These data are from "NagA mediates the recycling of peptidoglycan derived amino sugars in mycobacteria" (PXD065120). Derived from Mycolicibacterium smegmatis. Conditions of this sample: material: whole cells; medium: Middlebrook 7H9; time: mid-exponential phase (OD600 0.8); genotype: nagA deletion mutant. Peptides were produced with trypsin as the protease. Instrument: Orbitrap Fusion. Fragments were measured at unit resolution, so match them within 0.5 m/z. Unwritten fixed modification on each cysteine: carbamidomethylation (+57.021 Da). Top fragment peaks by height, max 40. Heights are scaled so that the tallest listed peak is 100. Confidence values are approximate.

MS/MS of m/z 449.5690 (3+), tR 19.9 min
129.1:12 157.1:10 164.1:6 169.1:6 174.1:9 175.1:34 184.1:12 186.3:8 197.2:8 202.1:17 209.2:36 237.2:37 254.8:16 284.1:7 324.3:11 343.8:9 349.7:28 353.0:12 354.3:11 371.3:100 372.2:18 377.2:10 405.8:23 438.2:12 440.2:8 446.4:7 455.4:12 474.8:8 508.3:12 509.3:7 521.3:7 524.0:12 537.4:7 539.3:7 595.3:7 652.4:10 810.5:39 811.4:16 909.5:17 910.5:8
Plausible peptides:
  NSVHVGTGSHPVR (very high)
PTMs: none; Theoretical neutral mass: 1345.6851 Da; Error: +0.1 ppm; Matched intensity: 70%; Bond coverage: 9 of 12; Source protein: Methionyl-tRNA formyltransferase (fmt, A0QWU2); Organism: Mycolicibacterium smegmatis; Order not fixed by the main ion series: N1-S2, G6-T7, P11-V12
Identified fragments: y1-H2O (157.1), a2 (174.1), y1 (175.1), b2-H2O (184.1), y3^2+ (186.3), b2 (202.1), y4^2+ (254.8), b3-NH3 (284.1), y10^3+ (349.7), y3-NH3 (354.3), y3 (371.3), y3 iso1 (372.2), y8^2+ (405.8), b4 (438.2), y9-H2O^2+ (446.4), y9^2+ (455.4), y4 (508.3), y10^2+ (524.0), y5 (595.3), y6 (652.4), y8 (810.5), y8 iso1 (811.4), y9 (909.5), y9 iso1 (910.5)